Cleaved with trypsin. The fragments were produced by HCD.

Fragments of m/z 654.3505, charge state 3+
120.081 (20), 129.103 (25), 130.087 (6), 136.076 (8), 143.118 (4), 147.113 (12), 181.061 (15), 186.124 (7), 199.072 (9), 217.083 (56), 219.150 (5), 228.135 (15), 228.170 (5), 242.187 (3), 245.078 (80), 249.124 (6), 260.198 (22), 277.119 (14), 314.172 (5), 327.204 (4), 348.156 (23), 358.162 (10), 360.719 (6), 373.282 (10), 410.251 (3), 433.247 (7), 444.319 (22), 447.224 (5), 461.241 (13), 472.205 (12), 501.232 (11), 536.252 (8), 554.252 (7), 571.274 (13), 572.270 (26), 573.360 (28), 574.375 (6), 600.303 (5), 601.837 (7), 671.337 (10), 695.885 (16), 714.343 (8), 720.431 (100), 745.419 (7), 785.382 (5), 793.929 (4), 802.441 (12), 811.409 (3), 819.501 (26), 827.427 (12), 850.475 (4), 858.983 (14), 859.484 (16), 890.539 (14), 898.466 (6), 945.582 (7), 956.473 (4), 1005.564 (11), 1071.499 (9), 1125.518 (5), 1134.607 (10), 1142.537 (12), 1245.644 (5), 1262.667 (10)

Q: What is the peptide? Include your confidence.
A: DELNVKQEDAVFEAILK (confidence 0.99)

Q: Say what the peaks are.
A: {"147.113": "y1", "260.198": "y2", "373.282": "y3", "444.319": "y4", "573.360": "y5", "720.431": "y6", "360.719": "y6²⁺", "819.501": "y7", "410.251": "y7²⁺", "890.539": "y8", "1005.564": "y9", "1134.607": "y10", "1262.667": "y11", "695.885": "y12²⁺", "745.419": "y13²⁺", "802.441": "y14²⁺", "858.983": "y15²⁺", "245.078": "b2", "358.162": "b3", "472.205": "b4", "571.274": "b5", "827.427": "b7", "956.473": "b8", "1071.499": "b9", "536.252": "b9²⁺", "1142.537": "b10", "129.103": "y1-H2O", "130.087": "y1-NH3", "242.187": "y2-H2O", "1245.644": "y11-NH3", "793.929": "y14-NH3²⁺", "850.475": "y15-NH3²⁺", "554.252": "b5-NH3", "1125.518": "b10-NH3", "217.083": "a2", "228.135": "internal LN", "228.170": "internal VK", "249.124": "internal FE-CO", "277.119": "internal FE", "314.172": "internal EAI", "327.204": "internal LNV", "348.156": "internal FEA", "447.224": "internal AVFE", "461.241": "internal FEAI", "501.232": "internal KQED", "120.081": "imm(F)", "859.484": "y15²⁺ M+1"}

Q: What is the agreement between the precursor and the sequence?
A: The calculated value is m/z 654.3457, and the resulting error is +7.3 ppm.

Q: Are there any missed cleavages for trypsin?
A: missed=1; after K6.